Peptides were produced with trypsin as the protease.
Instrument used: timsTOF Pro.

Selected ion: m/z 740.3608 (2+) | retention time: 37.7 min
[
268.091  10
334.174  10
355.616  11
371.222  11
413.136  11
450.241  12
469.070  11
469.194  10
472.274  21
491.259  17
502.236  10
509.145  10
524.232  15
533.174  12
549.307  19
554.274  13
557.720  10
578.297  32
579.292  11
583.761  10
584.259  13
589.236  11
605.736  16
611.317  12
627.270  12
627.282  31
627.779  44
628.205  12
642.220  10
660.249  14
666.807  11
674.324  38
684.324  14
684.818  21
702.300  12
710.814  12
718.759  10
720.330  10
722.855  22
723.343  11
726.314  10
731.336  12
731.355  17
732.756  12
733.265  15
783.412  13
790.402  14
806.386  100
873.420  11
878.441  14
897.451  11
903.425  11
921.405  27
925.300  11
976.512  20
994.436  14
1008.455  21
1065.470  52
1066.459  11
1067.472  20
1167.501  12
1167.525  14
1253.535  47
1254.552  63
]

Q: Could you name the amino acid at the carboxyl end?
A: That is arginine (R).

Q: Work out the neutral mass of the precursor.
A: Multiplying (m/z − 1.00728) by 2 gives a neutral mass of 1478.707 Da.

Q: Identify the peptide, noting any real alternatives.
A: ILSTGSDPMGAFQR
How sure: very strong

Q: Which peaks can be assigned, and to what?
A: 806.386 y7; 1065.470 y10; 1253.535 y12; 627.779 y12^2+ 13C; 674.324 b7; 578.297 y5; 627.282 y12^2+; 921.405 y8; 472.274 b5; 1008.455 y9; 731.355 precursor-18^2+; 524.232 y10-18^2+; 584.259 y11^2+ 13C; 450.241 y3; 903.425 y8-18; 583.761 y11^2+

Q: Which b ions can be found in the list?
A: b5 and b7.

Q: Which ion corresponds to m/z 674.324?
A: That peak, m/z 674.324, is b7: the first 7 residues (ILSTGSD), charge 1+.

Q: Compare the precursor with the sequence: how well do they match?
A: Taking 740.3667 as the calculated m/z, the error equals -7.9 ppm.

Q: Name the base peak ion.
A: The annotation at m/z 806.386 is y7, which stands for the last 7 residues (PMGAFQR), charge 1+.